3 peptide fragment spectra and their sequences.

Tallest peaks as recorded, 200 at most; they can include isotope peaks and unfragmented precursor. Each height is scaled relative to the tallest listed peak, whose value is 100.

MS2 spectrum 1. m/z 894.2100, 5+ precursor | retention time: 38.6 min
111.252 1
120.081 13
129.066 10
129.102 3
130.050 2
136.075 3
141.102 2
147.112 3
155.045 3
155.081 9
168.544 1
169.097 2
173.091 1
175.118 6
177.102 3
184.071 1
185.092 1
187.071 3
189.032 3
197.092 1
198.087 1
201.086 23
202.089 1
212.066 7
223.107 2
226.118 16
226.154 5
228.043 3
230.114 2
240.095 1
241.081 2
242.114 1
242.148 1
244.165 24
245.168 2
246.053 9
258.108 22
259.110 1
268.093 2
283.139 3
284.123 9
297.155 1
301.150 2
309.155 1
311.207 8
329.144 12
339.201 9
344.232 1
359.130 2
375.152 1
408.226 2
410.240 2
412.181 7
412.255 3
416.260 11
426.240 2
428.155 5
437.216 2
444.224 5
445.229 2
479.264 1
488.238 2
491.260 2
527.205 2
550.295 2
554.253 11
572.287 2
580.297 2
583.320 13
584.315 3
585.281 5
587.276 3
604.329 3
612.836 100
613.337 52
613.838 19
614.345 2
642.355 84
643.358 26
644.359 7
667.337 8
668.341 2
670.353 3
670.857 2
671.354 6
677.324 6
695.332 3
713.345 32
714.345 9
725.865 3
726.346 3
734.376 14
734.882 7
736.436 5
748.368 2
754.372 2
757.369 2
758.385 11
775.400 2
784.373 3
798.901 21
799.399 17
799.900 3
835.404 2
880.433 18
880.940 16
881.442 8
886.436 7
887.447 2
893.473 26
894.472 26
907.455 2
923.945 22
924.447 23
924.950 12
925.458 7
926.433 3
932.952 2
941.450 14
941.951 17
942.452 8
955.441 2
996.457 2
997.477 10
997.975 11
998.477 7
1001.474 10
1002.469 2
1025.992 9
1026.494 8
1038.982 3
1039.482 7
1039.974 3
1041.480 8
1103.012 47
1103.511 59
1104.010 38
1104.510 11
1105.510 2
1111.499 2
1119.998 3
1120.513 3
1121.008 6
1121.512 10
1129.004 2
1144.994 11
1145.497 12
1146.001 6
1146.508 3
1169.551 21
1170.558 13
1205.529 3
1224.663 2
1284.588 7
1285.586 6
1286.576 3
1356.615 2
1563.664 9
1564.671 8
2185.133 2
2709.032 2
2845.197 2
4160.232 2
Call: STTM(+15.99)ETQFPVSEGKVDPYRSC(+57.02)GFSYEQDPTLRDPEAVAR
Match probability: 90%
Other possibilities: n/a
Matched peaks:
120.08  F immonium
136.08  Y immonium
175.12  y1
242.15  internal-AVA
416.26  y4
583.32  internal-PTLRD
604.33  y11-NH3 2+
612.84  y11 2+
613.34  y11 2+ isotope
613.84  y11 2+ 2nd isotope
614.35  y11 2+ 3rd isotope
642.36  y6
643.36  y6 isotope
644.36  y6 2nd isotope
670.35  y12 2+
670.86  y12 2+ isotope
725.87  y13-NH3 2+
734.38  y13 2+
734.88  y13 2+ isotope
798.90  y14 2+
799.40  y14 2+ isotope
799.90  y14 2+ 2nd isotope
880.43  y15 2+
880.94  y15 2+ isotope
881.44  y15 2+ 2nd isotope
923.95  y16 2+
924.45  y16 2+ isotope
924.95  y16 2+ 2nd isotope
925.46  y16 2+ 3rd isotope
997.48  y17 2+
997.98  y17 2+ isotope
998.48  y17 2+ 2nd isotope
1025.99  y18 2+
1026.49  y18 2+ isotope
1224.66  y11

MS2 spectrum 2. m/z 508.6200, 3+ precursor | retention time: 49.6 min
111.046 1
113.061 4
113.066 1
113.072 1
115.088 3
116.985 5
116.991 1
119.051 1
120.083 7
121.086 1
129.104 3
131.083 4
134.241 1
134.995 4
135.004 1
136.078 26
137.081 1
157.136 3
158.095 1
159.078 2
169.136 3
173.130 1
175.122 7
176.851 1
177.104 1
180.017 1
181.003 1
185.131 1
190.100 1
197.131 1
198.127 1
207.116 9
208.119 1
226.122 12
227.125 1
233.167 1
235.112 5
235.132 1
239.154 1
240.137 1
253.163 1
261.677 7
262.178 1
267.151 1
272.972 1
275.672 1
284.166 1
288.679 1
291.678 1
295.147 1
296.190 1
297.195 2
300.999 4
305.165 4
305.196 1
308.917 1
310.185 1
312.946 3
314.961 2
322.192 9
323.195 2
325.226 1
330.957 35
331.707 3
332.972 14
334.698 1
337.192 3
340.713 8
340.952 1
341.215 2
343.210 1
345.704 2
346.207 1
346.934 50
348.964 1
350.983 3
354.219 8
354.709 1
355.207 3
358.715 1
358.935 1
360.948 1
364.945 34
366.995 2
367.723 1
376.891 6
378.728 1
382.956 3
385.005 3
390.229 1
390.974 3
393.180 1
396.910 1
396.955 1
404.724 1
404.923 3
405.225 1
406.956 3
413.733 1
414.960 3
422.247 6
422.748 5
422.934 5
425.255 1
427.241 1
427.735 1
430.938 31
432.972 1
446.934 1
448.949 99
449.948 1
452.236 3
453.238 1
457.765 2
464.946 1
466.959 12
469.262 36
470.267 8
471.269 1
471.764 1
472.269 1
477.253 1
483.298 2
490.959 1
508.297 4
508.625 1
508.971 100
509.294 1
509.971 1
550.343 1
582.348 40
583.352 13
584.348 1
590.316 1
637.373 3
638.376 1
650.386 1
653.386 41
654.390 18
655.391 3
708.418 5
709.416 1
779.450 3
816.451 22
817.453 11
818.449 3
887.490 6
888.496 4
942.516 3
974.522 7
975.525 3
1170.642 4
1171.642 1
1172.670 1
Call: PQKPVSAYALFFR
Match probability: 99%
Other possibilities: n/a
Matched peaks:
120.08  F immonium
121.09  F immonium isotope
136.08  Y immonium
137.08  Y immonium isotope
158.10  y1-NH3
175.12  y1
198.13  a2
226.12  b2
227.13  b2 isotope
235.13  y3 2+
275.67  b5 2+
284.17  internal-PVS
291.68  y4 2+
305.17  y2-NH3
310.19  b6-H2O 2+
322.19  y2
323.20  y2 isotope
325.23  internal-KPV
337.19  b3-NH3
345.70  b7-H2O 2+
346.21  b7-H2O 2+ isotope
354.22  b3
354.71  b7 2+
393.18  internal-SAYA
427.24  b8-H2O 2+
452.24  y3-NH3
453.24  y3-NH3 isotope
469.26  y3
470.27  y3 isotope
471.27  y3 2nd isotope
471.76  b9 2+
472.27  b9 2+ isotope
508.63  parent 3+
550.34  b5
582.35  y4
583.35  y4 isotope
637.37  b6
638.38  b6 isotope
653.39  y5
654.39  y5 isotope
655.39  y5 2nd isotope
708.42  b7
709.42  b7 isotope
816.45  y6
817.45  y6 isotope
818.45  y6 2nd isotope
887.49  y7
888.50  y7 isotope
942.52  b9
974.52  y8
975.53  y8 isotope
1170.64  y10
1171.64  y10 isotope

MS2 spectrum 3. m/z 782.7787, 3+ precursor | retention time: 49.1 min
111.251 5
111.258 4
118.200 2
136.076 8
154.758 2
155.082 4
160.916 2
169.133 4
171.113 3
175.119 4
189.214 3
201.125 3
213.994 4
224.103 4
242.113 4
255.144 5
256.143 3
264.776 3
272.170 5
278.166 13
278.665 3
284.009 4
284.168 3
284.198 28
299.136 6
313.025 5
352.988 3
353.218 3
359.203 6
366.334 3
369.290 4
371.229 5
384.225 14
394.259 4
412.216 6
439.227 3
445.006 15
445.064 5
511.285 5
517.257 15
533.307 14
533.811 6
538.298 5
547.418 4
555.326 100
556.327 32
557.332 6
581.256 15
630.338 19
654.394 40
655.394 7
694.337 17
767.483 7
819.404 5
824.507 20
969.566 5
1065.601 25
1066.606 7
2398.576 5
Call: LGLISPNVQLSASPGSGIVPVSPR isolated at M+1
Match probability: 90%
Other possibilities: n/a
Matched peaks:
155.08  internal-PG
171.11  b2
175.12  y1
201.13  internal-IS
224.10  internal-SPG-H2O
242.11  internal-SPG
255.14  y2-NH3
272.17  y2
278.17  y5 2+
278.67  y5 2+ isotope
284.20  b3
299.14  internal-SPN
359.20  y3
371.23  internal-GLIS
412.22  internal-ISPN
439.23  internal-PNVQ
511.29  internal-PGSGIV
533.31  y11 2+
533.81  y11 2+ isotope
538.30  y5-NH3
555.33  y5
556.33  y5 isotope
557.33  y5 2nd isotope
654.39  y6
655.39  y6 isotope
767.48  y7
824.51  y8
1065.60  y11
1066.61  y11 isotope

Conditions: Source organism: Homo sapiens. The peptide ions were fragmented by HCD.